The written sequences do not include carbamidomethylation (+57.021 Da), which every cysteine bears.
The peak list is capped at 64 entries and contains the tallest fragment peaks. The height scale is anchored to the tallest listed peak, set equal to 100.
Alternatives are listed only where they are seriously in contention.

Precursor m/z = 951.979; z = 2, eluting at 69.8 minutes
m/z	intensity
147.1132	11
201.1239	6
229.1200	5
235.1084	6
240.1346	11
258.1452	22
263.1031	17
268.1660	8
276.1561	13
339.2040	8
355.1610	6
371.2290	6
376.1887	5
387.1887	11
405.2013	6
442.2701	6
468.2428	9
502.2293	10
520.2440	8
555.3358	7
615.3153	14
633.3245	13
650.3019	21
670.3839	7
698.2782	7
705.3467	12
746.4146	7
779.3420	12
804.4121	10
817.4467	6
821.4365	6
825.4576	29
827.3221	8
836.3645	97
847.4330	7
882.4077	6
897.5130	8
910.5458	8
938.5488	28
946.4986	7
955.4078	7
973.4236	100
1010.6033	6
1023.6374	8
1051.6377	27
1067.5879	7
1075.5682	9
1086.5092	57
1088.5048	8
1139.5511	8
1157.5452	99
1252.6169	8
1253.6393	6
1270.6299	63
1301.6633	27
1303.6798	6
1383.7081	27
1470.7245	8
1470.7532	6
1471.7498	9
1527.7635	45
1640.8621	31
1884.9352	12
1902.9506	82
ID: FDLGSLLALHGEGSTEEK 0.99
PTMs: none; Share of listed intensity explained: 73%; Bond coverage: 14 of 17; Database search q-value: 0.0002; Observed mass: 1901.943 Da; Stretches of unproven order: F1-D2, G13-T15
Matched peaks:
147.1132 y1
276.1561 y2
405.2013 y3
650.3019 y6
779.3420 y7
836.3645 y8
973.4236 y9
1086.5092 y10
1157.5452 y11
1270.6299 y12
1383.7081 y13
1470.7532 y14
1527.7635 y15
1640.8621 y16
263.1031 b2
376.1887 b3
520.2440 b5
633.3245 b6
746.4146 b7
817.4467 b8
1067.5879 b10
1253.6393 b12
258.1452 y2-H2O
387.1887 y3-H2O
955.4078 y9-H2O
1252.6169 y12-H2O
502.2293 b5-H2O
615.3153 b6-H2O
235.1084 a2
1902.9506 precursor
201.1239 SL internal
229.1200 DL internal
371.2290 LGSL internal
1471.7498 y14 13C

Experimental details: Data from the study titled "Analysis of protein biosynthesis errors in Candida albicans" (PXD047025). Species sampled: Candida albicans. Recorded for this sample: strain: T0; genotype: wild type; material: cells; medium: YPD; time: exponential phase (OD 1.0-1.5). The proteins underwent trypsin digestion. Tandem mass spectra were obtained on Q Exactive.